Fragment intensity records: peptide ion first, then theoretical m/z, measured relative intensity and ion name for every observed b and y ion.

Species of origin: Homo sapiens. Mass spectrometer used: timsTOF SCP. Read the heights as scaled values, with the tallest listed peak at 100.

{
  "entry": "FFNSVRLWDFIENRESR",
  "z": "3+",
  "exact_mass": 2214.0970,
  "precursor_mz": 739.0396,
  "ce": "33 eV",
  "mz": [262.151, 295.144, 331.172, 409.187, 525.770, 525.780, 656.827, 732.865, 751.389, 790.380, 860.450, 1034.522, 1165.560, 1165.579, 1312.647],
  "intensity": [52, 9, 71, 52, 88, 100, 53, 62, 21, 36, 55, 70, 18, 43, 50],
  "annotation": ["y2", "b2", "y5++", "b3", "y8++", "b8++", "b10++", "y11++", "b6", "y6", "y13++", "y16++", "y9", "b9", "b10"]
}

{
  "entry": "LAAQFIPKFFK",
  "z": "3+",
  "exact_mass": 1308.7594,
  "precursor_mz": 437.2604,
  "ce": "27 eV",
  "mz": [256.166, 294.181, 333.702, 441.250, 563.326, 569.345, 666.397, 1054.608],
  "intensity": [65, 100, 78, 60, 90, 47, 100, 52],
  "annotation": ["b3", "y2", "y5++", "y3", "y9++", "y4", "y5", "y8"]
}

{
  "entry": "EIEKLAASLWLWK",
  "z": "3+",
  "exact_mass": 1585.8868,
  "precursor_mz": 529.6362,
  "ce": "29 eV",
  "mz": [333.192, 446.276, 608.366, 632.355, 672.887, 832.472, 842.462, 903.509],
  "intensity": [95, 48, 88, 100, 75, 55, 63, 36],
  "annotation": ["y2", "y3", "y10++", "y4", "y11++", "y6", "b8", "y7"]
}

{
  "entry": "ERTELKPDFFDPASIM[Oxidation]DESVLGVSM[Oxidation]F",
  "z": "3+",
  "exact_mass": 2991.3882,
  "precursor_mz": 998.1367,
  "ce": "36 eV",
  "mz": [400.154, 556.244, 632.322, 669.328, 773.880, 855.428],
  "intensity": [34, 100, 63, 42, 67, 64],
  "annotation": ["y3", "y5", "b10++", "y6", "b13++", "y8"]
}

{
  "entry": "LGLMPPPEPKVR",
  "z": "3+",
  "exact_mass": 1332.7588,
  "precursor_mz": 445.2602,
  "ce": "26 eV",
  "mz": [284.197, 363.219, 411.745, 460.272, 499.335, 512.290, 628.378, 725.430, 822.483, 919.536],
  "intensity": [44, 43, 97, 43, 47, 25, 42, 100, 42, 16],
  "annotation": ["b3", "y6++", "y7++", "y8++", "y4", "b5", "y5", "y6", "y7", "y8"]
}

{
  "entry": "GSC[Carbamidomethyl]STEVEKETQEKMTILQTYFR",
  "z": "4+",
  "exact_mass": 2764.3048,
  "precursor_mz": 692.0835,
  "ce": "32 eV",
  "mz": [305.091, 322.187, 392.123, 414.224, 485.251, 586.298, 586.810, 650.858, 714.357, 715.379, 827.441, 969.943, 1023.022, 1041.573, 1208.510],
  "intensity": [81, 71, 67, 100, 69, 70, 75, 100, 86, 29, 14, 82, 12, 49, 47],
  "annotation": ["b3", "y2", "b4", "y6++", "y3", "y4", "y9++", "y10++", "y5", "y11++", "y6", "b17++", "y16++", "y8", "b11"]
}

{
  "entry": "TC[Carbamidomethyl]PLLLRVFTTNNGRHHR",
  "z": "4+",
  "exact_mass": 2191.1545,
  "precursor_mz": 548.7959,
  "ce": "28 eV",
  "mz": [262.086, 312.178, 388.705, 427.749, 449.237, 546.774, 585.307, 601.342, 620.308, 669.842, 698.391],
  "intensity": [23, 73, 59, 74, 45, 73, 33, 100, 77, 70, 52],
  "annotation": ["b2", "y2", "y6++", "b7++", "y3", "y9++", "b5", "b10++", "y10++", "y11++", "b6"]
}

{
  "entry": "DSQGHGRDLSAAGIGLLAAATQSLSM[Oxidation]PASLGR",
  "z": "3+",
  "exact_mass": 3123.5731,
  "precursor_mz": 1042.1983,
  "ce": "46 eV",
  "mz": [331.125, 345.224, 388.146, 432.257, 474.253, 525.205, 562.758, 598.276, 600.346, 626.787, 667.840, 683.329, 703.359, 711.840, 747.382, 768.382, 795.419, 824.924, 834.414, 860.442, 895.961, 931.479, 947.498, 982.003, 1034.530, 1036.562, 1046.032, 1162.589, 1195.545, 1334.673],
  "intensity": [43, 42, 43, 45, 42, 16, 35, 29, 65, 100, 55, 59, 40, 53, 32, 32, 39, 58, 29, 41, 29, 39, 27, 62, 14, 6, 29, 27, 7, 17],
  "annotation": ["b3", "y3", "b4", "y4", "y9++", "b5", "b11++", "b12++", "y6", "b13++", "y13++", "b14++", "y14++", "b15++", "y7", "b16++", "y16++", "b17++", "y8", "b18++", "b19++", "b20++", "y9", "b21++", "y10", "y22++", "b22++", "y11", "b12", "y13"]
}

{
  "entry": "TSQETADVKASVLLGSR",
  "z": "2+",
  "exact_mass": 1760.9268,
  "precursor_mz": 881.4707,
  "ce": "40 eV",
  "mz": [319.172, 432.257, 446.188, 547.236, 644.409, 731.441, 733.300, 802.478, 832.368, 930.573, 960.463, 1029.641, 1031.500, 1316.753],
  "intensity": [66, 96, 49, 100, 79, 81, 97, 68, 79, 63, 66, 32, 81, 69],
  "annotation": ["y3", "y4", "b4", "b5", "y6", "y7", "b7", "y8", "b8", "y9", "b9", "y10", "b10", "y13"]
}

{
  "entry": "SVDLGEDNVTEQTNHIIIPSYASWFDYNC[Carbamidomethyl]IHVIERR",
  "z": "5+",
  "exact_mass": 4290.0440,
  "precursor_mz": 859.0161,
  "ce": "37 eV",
  "mz": [287.177, 302.135, 331.220, 415.219, 460.263, 472.240, 573.347, 598.819, 601.283, 680.351, 716.310, 737.865, 811.399, 820.363, 830.353, 876.905, 904.438, 929.421, 933.447, 947.954, 983.473, 989.989, 1030.469, 1065.005, 1108.521, 1157.047, 1163.563, 1242.598],
  "intensity": [29, 100, 16, 39, 28, 13, 38, 42, 26, 24, 9, 21, 39, 26, 20, 18, 23, 26, 38, 45, 32, 20, 28, 26, 31, 5, 9, 30],
  "annotation": ["y4++", "b3", "y2", "b4", "y3", "b5", "y4", "y9++", "b6", "y10++", "b7", "y11++", "y12++", "b15++", "b8", "b16++", "y13++", "b9", "b17++", "y14++", "y15++", "b18++", "b10", "y16++", "y17++", "y18++", "b21++", "b23++"]
}

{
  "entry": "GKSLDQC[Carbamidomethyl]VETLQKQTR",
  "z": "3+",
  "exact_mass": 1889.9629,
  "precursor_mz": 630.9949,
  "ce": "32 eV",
  "mz": [273.156, 276.167, 330.693, 386.240, 387.235, 395.182, 404.225, 437.759, 501.267, 502.280, 532.320, 616.303, 629.325, 631.830, 660.379, 695.859, 744.380, 753.372, 773.463, 789.356, 809.914, 853.431, 858.933, 874.510, 888.424, 1003.553, 1017.467, 1102.621, 1231.599, 1262.652],
  "intensity": [43, 35, 4, 31, 34, 25, 60, 23, 9, 37, 100, 32, 29, 21, 85, 10, 34, 40, 23, 4, 35, 31, 20, 57, 5, 24, 15, 17, 19, 20],
  "annotation": ["b3", "y2", "y5++", "b4", "y6++", "b7++", "y3", "y7++", "b5", "y8++", "y4", "b11++", "b6", "y10++", "y5", "y11++", "b13++", "y12++", "y6", "b7", "y13++", "y14++", "b15++", "y7", "b8", "y8", "b9", "y9", "b11", "y10"]
}

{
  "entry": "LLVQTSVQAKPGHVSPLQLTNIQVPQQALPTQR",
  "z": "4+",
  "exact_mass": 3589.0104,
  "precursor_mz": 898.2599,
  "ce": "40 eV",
  "mz": [227.175, 303.178, 454.302, 501.278, 519.788, 569.322, 583.351, 614.362, 633.352, 642.382, 680.391, 685.399, 729.925, 741.451, 773.441, 813.458, 869.509, 940.546, 941.516, 942.539, 974.552, 999.081, 1038.569, 1137.637, 1265.696],
  "intensity": [84, 58, 31, 46, 59, 100, 44, 11, 68, 41, 50, 36, 25, 32, 46, 83, 31, 8, 22, 97, 75, 22, 33, 44, 9],
  "annotation": ["b2", "y2", "b4", "y4", "y9++", "y10++", "b11++", "y5", "y11++", "b6", "b13++", "y6", "b14++", "b7", "b15++", "y7", "b8", "b9", "y8", "b18++", "y17++", "b19++", "y9", "y10", "y11"]
}

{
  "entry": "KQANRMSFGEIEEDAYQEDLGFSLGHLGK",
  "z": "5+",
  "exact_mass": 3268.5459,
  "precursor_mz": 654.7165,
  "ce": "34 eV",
  "mz": [204.134, 317.218, 328.198, 365.195, 442.241, 454.277, 510.756, 511.299, 514.798, 572.311, 575.277, 598.342, 624.383, 631.819, 636.833, 696.340, 700.862, 711.415, 729.382, 760.862, 782.394, 816.414, 818.375, 853.894, 858.483, 915.505, 935.425, 963.483, 1020.504, 1028.589, 1143.616],
  "intensity": [31, 75, 22, 35, 16, 50, 46, 31, 34, 24, 100, 21, 14, 49, 28, 24, 17, 28, 21, 22, 31, 14, 26, 25, 29, 36, 30, 26, 31, 23, 19],
  "annotation": ["y2", "y3", "b3", "b6++", "b4", "y4", "b9++", "y5", "y10++", "y11++", "b10++", "b5", "y6", "b11++", "y12++", "b12++", "y13++", "y7", "b6", "b13++", "y14++", "b7", "b14++", "b15++", "y8", "y9", "b16++", "b8", "b9", "y10", "y11"]
}

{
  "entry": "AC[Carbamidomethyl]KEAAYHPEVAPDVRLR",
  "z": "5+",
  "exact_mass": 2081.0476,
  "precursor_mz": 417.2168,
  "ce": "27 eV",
  "mz": [272.190, 288.203, 413.748, 463.283, 489.213, 527.804, 543.373, 576.330, 579.256, 658.399, 755.452, 826.489, 925.558],
  "intensity": [74, 90, 74, 33, 44, 54, 56, 93, 74, 25, 100, 60, 12],
  "annotation": ["y4++", "y2", "y7++", "y8++", "b4", "y9++", "y4", "y10++", "b10++", "y5", "y6", "y7", "y8"]
}